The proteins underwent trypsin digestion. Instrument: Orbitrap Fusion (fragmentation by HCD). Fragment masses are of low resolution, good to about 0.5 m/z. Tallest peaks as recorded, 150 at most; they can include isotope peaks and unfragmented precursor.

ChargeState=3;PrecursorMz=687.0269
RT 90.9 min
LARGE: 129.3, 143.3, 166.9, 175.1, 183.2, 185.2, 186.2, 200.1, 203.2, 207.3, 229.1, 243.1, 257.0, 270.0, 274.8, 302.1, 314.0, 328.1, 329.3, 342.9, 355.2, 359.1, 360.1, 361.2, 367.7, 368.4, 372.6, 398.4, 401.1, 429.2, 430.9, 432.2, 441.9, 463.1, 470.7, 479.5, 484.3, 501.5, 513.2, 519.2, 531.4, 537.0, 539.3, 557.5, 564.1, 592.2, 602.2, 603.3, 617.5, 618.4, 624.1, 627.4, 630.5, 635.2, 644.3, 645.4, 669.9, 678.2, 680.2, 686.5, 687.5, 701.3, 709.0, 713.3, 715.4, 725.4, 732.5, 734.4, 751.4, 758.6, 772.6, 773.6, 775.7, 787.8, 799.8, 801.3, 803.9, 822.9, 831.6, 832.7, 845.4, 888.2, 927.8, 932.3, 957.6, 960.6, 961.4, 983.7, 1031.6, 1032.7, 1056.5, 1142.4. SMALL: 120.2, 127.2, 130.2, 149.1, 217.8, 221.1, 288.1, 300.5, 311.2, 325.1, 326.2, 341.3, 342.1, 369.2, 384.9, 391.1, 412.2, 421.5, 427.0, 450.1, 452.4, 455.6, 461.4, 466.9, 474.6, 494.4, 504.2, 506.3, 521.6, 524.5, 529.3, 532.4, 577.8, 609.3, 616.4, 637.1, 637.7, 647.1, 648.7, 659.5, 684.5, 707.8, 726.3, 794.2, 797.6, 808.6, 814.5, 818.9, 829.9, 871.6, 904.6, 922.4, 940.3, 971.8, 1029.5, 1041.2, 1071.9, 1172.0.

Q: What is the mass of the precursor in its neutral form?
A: 2058.059 Da, i.e. (m/z − 1.00728) × 3.

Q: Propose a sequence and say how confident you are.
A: AMLGALSPFDVGQAAVVAGER (0.99)

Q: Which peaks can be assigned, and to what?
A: 120.2: imm. F | 175.1: y(1) | 203.2: b(2) | 361.2: y(3) | 432.2: y(4) | 479.5: y(10)(2+) | 531.4: y(5) | 532.4: y(5) isotope | 557.5: b(6) | 630.5: y(6) | 644.3: b(13)(2+) or b(7) | 680.2: b(14)(2+) | 701.3: y(7) | 715.4: b(15)(2+) | 772.6: y(8) | 773.6: y(8) isotope | 808.6: y(16)(2+) | 814.5: b(17)(2+) | 957.6: y(10) | 1056.5: y(11)

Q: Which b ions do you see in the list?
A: b2, b6, b14, b15 and b17.

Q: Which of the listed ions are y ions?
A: y1, y3, y4, y5, y6, y7, y8, y10, y11 and y16.

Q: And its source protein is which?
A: UDP-2,3-diacylglucosamine diphosphatase LpxI (lpxI, A0AAX3WGN0), residues 160 to 180; it is shared, with other genes numbering 1.

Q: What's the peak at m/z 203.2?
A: At m/z 203.2 the ion is b(2), which denotes the first 2 residues (AM), charge 1+.